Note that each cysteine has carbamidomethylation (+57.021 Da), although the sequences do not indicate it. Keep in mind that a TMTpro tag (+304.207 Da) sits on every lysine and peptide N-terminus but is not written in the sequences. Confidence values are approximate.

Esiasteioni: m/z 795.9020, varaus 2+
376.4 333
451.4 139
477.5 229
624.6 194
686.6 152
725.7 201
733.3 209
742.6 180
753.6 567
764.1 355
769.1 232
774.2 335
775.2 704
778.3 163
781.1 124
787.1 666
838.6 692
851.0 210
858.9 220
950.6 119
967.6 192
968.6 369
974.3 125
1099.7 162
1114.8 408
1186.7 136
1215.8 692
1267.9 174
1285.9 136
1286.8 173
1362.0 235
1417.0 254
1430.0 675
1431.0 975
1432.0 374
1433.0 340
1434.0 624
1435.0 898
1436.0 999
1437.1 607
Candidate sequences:
* ATFESQMSVMR [almost certain, 99%]
PTMs: only the fixed ones; Elemental formula: C61[13C]7H112N16[15N]2O21S2; Monoisotopic mass: 1589.7866 Da; Backbone bonds with an ion: 9 of 10; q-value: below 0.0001; Protein: Phosphatidylinositol 4-kinase type 2-beta (PI4K2B, Q8TCG2); Protein's organism: Homo sapiens; Measured neutral mass: 1589.789 Da; Order taken from the database: S5-Q6
Interpreted peaks: 376.4 [b1] | 477.5 [b2] | 624.6 [b3] | 725.7 [a4] | 753.6 [b4] | 787.1 [precursor-H2O²⁺] | 838.6 [y7] | 950.6 [b6-H2O or y8-NH3] | 967.6 [y8] | 968.6 [b6] | 1099.7 [b7] | 1114.8 [y9] | 1186.7 [b8] | 1215.8 [y10] | 1267.9 [b9-H2O] | 1285.9 [b9] | 1417.0 [b10]

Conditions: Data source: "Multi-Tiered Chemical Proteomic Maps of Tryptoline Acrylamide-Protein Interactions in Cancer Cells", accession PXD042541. Sample origin: Homo sapiens. The sample: strain: Ramos; material: cells. Proteolysis was carried out with trypsin. Precursors were fragmented using CID. Expect fragment mass errors of up to 0.5 m/z.